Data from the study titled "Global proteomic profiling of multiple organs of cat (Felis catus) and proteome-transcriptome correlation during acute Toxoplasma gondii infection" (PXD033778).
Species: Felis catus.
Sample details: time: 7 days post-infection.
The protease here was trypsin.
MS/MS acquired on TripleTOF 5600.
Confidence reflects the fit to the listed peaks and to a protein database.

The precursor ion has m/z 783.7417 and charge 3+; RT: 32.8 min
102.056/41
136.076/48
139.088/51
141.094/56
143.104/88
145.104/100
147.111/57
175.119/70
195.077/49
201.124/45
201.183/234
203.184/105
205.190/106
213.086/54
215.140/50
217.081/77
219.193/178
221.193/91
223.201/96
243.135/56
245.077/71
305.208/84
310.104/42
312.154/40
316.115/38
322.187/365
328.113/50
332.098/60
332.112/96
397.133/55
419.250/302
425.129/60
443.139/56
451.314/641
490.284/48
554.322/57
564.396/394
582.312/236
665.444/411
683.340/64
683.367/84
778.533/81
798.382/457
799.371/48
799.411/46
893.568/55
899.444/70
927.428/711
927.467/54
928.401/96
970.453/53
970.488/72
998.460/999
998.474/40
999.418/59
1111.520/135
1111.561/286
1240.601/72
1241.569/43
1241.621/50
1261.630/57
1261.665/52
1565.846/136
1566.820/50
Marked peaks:
| m/z | ion |
|---|---|
| 451.314 | y1 +K[iTRAQ8plex] |
| 564.396 | y2 +I |
| 665.444 | y3 +T |
| 778.533 | y4 +L |
| 893.568 | y5 +D |
| 419.250 | b1 +[iTRAQ8plex]-N |
| 582.312 | b2 +Y |
| 683.367 | b3 +T |
| 798.382 | b4 +D |
| 927.428 | b5 +E |
| 998.474 | b6 +A |
| 1111.561 | b7 +I |
| 1240.601 | b8 +E |
| 554.322 | a2 |
| 217.081 | TD internal |
| 245.077 | DE internal |
| 102.056 | Imm-E |
| 136.076 | Imm-Y |
| 305.208 | tag ion |
Peptide: [iTRAQ8plex]-NYTDEAIETDDLTIK[iTRAQ8plex]
Confidence: confident
Modifications: an iTRAQ 8-plex tag on the N-terminus and an iTRAQ 8-plex tag on K15
Elemental formula: C88[13C]14H165N23[15N]2O37
Explained intensity: 48%
Protein match: Proteasome subunit alpha type (PSMA7, A0ABI7WH12)
Measured neutral mass: 2348.203 Da
Stretches of unproven order: T9-D10